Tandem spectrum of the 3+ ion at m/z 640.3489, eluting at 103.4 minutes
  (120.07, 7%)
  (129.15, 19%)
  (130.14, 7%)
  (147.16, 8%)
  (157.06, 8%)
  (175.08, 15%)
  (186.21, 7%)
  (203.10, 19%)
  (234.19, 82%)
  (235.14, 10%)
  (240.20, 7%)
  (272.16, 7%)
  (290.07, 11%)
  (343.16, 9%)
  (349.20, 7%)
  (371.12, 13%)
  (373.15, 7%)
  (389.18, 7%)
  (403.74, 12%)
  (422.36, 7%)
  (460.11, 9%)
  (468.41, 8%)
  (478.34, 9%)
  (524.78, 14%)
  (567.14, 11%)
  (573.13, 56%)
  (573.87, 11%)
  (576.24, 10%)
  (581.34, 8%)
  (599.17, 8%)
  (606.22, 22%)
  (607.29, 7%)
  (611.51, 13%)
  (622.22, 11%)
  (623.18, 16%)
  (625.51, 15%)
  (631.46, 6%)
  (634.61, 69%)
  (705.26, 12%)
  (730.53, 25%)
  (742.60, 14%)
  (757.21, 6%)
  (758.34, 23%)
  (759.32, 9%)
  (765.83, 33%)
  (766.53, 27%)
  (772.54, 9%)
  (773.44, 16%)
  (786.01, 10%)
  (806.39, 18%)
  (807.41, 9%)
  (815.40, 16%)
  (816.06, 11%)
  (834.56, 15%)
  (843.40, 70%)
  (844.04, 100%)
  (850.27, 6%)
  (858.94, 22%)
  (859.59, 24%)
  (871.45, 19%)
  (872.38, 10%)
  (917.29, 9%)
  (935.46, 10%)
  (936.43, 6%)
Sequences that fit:
  SDSVAK[Carbamidomethyl]LILETVKEDSK (0.75)
Observed mass: 1918.025 Da
Peaks accounted for: 234.19 is y_2, 843.40 is b_15^2+, 634.61 is p-H2O^3+, 573.13 is y_15^3+, 765.83 is y_13^2+, 730.53 is y_12^2+, 758.34 is b_7, 606.22 is y_5, 858.94 is y_15^2+, 871.45 is b_8, 203.10 is b_2, 806.39 is y_7, 815.40 is y_14^2+, 175.08 is a_2 or y_3^2+, 834.56 is b_15-H2O^2+, 524.78 is y_9^2+, 371.12 is b_4-H2O, 403.74 is y_7^2+, 705.26 is y_6, 290.07 is b_3, 872.38 is b_8 M+1, 935.46 is y_8, 786.01 is b_14^2+, 807.41 is y_7 M+1, 460.11 is b_5 or y_4-H2O, 759.32 is b_7 M+1, 581.34 is y_10^2+, 147.16 is y_1, 468.41 is y_8^2+, 272.16 is b_3-H2O, 349.20 is y_3, 607.29 is y_5 M+1, 389.18 is b_4, 936.43 is y_8 M+1

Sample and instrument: The digest was prepared with trypsin. Ion dissociation was performed by HCD. The fragment scans are low resolution (about ±0.5 m/z).